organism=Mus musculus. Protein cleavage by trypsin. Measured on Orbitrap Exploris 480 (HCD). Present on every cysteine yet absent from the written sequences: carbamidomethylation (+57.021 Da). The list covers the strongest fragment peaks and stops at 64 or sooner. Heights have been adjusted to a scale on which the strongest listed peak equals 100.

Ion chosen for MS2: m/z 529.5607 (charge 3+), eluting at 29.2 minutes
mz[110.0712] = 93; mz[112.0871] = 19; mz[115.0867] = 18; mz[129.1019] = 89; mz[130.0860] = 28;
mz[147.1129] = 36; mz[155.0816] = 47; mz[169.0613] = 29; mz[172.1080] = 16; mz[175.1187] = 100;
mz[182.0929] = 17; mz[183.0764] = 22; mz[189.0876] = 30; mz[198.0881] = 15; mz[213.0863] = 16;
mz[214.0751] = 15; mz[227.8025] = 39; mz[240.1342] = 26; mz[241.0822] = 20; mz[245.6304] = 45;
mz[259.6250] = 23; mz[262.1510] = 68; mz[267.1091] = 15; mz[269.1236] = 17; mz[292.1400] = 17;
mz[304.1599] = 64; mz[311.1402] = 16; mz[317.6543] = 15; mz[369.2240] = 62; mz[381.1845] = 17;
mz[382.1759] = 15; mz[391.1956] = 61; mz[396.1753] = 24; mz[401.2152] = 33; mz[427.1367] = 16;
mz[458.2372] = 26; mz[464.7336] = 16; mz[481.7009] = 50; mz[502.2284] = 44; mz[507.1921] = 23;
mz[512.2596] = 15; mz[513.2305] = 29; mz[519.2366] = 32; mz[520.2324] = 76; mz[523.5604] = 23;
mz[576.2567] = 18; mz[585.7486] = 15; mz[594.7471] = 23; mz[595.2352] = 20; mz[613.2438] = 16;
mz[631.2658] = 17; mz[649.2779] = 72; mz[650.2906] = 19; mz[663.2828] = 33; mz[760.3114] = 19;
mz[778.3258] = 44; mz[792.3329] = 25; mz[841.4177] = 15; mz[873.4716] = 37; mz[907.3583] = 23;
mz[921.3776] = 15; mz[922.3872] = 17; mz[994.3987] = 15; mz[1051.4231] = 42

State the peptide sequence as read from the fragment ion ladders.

A neutral mass of 1585.660 Da follows from the precursor at m/z 529.5607 with charge 3+.

The y series goes from the C-terminus, and its starting value is water plus a proton (19.018):
y1 175.1187: +156.1009 = R
y2 262.1510: +87.0323 = S
y3 391.1956: +129.0446 = E
y4 520.2324: +129.0368 = E
y5 649.2779: +129.0455 = E
y6 778.3258: +129.0479 = E
y7 907.3583: +129.0325 = E
y8 994.3987: +87.0404 = S
y9 1051.4231: +57.0244 = G
How far from the last y ion to MH+? 535.24 = a stretch that the mass alone does not identify

The steps fix [535.24]GSEEEEESR, where a mass stands for residues that they leave open.

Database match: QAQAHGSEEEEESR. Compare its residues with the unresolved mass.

QAQAH weighs 535.250, for the gap of 535.24.
The peptide's calculated mass is 1585.660 Da.

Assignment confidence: 0.99
Ions assigned:
m/z 110.0712: Imm-H
m/z 112.0871: Imm-R-17
m/z 172.1080: a2
m/z 175.1187: y1
m/z 182.0929: b2-18
m/z 183.0764: b2-17
m/z 259.6250: b5-18^2+
m/z 262.1510: y2
m/z 311.1402: b3-17
m/z 381.1845: b4-18
m/z 382.1759: b4-17
m/z 391.1956: y3
m/z 396.1753: b8-18^2+
m/z 502.2284: y4-18
m/z 519.2366: b5-17
m/z 520.2324: y4
m/z 523.5604: precursor-18^3+
m/z 576.2567: b6-17
m/z 594.7471: y10^2+
m/z 631.2658: y5-18
m/z 649.2779: y5
m/z 663.2828: b7-17
m/z 760.3114: y6-18
m/z 778.3258: y6
m/z 792.3329: b8-17
m/z 907.3583: y7
m/z 921.3776: b9-17
m/z 922.3872: b9-17 13C
m/z 994.3987: y8
m/z 1051.4231: y9